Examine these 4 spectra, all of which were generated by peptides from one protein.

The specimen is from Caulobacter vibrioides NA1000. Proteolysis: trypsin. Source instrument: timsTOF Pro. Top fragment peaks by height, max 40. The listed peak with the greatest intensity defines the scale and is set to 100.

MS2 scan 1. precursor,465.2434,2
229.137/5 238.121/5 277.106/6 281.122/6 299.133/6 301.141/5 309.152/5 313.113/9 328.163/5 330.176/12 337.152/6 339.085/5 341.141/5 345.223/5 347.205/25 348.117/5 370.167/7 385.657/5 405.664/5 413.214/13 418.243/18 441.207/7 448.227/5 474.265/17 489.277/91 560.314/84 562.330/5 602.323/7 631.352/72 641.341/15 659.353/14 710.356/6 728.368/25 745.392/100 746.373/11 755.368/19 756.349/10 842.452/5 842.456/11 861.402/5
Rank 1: SPNAAAAATR (near certain, 99%)
Explained peaks:
y3: 347.205
y4: 418.243
y5: 489.277
y6: 560.314
y7: 631.352
y8: 745.392
y9: 842.452
b3: 299.133
b4: 370.167
b5: 441.207
b9: 755.368
y3-NH3: 330.176
y8-NH3: 728.368
y9-NH3++: 413.214
b3-H2O: 281.122
int NAAA: 328.163

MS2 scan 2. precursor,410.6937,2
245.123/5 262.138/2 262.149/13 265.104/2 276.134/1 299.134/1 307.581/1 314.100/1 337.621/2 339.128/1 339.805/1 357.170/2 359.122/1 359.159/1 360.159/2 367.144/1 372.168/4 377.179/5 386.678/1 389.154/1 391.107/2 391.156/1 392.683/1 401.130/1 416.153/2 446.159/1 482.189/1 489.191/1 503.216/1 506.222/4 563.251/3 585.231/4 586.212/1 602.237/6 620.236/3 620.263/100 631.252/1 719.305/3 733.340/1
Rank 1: SLGGEDSR (near certain, 99%)
Explained peaks:
y2: 262.149
y3: 377.179
y4: 506.222
y5: 563.251
y6: 620.263
y7: 733.340
y2-NH3: 245.123
y4-NH3: 489.191
int GGED: 359.122

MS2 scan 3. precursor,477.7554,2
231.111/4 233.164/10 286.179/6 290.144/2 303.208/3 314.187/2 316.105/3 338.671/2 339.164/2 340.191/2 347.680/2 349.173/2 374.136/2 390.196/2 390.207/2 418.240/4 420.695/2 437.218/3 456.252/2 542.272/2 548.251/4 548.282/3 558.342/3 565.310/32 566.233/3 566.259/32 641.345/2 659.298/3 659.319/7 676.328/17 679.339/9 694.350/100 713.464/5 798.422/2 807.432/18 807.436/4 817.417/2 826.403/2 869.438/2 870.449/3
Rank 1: FIEFDRK (near certain, 98%)
Explained peaks:
y2: 303.208
y3: 418.240
y4: 565.310
y5: 694.350
y5++: 347.680
y6: 807.436
b3: 390.207
y4-NH3: 548.282
y5-H2O++: 338.671
y5-NH3++: 339.164
a2: 233.164

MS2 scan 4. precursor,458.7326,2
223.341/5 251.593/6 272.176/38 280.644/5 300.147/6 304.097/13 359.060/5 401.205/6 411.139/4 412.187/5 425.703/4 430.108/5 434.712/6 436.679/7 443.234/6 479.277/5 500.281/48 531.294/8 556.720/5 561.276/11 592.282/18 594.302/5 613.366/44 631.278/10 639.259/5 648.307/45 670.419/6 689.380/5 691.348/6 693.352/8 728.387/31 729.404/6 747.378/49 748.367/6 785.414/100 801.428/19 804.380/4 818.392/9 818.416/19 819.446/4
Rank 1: MGDLVEPR (near certain, 99%)
Explained peaks:
y2: 272.176
y4: 500.281
y5: 613.366
y6: 728.387
y7: 785.414
b3: 304.097

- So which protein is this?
  DNA gyrase subunit B (gyrB, B8GXQ0).

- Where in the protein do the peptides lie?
  FIEFDRK (194-200), SLGGEDSR (326-333), SPNAAAAATR (634-643), MGDLVEPR (783-790).

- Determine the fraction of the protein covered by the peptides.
  33 of 805 residues; coverage 4%.